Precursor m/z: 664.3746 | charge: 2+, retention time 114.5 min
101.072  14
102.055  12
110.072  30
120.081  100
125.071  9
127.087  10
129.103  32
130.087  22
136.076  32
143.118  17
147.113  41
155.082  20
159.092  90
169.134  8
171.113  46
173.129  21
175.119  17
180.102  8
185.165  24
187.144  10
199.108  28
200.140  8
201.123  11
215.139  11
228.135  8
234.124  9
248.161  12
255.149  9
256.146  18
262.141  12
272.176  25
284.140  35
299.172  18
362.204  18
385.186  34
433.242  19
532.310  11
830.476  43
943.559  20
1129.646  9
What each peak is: 101.072 (imm Q), 129.103 (y1-H2O), 130.087 (y1-NH3), 147.113 (y1), 159.092 (imm W), 171.113 (a2), 199.108 (b2), 200.140 (internal QV-CO), 228.135 (internal QV), 248.161 (y2), 256.146 (internal PW-CO), 284.140 (internal PW), 299.172 (internal GLQ), 362.204 (y3), 385.186 (b3), 433.242 (y4), 532.310 (y5), 830.476 (y8), 943.559 (y9), 1129.646 (y10)
Sequence: TPWIGLQVANTK
Assignment confidence: firm, 99%
Could also be: nothing close
Molecular formula: C61H98N16O17
Theoretical neutral mass: 1326.7296 Da
Matched intensity: 57%
Bonds covered: 8 of 11
Protein's organism: Caenorhabditis elegans

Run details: Species in the dataset: Caenorhabditis elegans and Homo sapiens. Digestion: trypsin. These are HCD spectra acquired on Q Exactive HF.